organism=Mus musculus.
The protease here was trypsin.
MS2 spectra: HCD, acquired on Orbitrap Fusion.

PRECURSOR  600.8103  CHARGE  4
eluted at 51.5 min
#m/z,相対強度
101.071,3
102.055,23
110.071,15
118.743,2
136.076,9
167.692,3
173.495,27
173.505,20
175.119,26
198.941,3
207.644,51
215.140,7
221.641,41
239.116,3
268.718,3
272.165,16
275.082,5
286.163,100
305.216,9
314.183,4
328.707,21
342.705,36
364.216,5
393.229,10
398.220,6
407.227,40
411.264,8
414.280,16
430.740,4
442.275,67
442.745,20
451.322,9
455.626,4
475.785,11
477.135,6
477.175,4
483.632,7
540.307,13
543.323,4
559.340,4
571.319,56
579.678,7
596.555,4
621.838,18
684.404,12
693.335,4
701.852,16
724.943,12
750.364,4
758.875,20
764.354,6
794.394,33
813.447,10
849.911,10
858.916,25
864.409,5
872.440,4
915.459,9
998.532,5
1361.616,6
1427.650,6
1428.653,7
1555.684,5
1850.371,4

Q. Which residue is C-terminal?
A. R, that is, arginine.

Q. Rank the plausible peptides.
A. (tmtpro)-HELQ(deam)ANC(cam)YEEVK(tmtpro)DR
Assignment confidence: very high

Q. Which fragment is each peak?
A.
175.119	y(1)
411.264	y(4)^2+
475.785	y(5)^2+
540.307	y(6)^2+
621.838	y(7)^2+
701.852	y(8)^2+
758.875	y(9)^2+
794.394	y(10)^2+
858.916	y(11)^2+
915.459	y(12)^2+
442.275	b(1)
221.641	b(1)^2+
571.319	b(2)
286.163	b(2)^2+
684.404	b(3)
342.705	b(3)^2+
813.447	b(4)
407.227	b(4)^2+
442.745	b(5)^2+
998.532	b(6)
693.335	y(8)-NH3^2+
750.364	y(9)-NH3^2+
849.911	y(11)-H2O^2+
398.220	b(4)-H2O^2+
414.280	a(1)
543.323	a(2)
596.555	prec-NH3^4+
275.082	internal NC(cam)
102.055	immonium E
110.071	immonium H
136.076	immonium Y
305.216	tag ion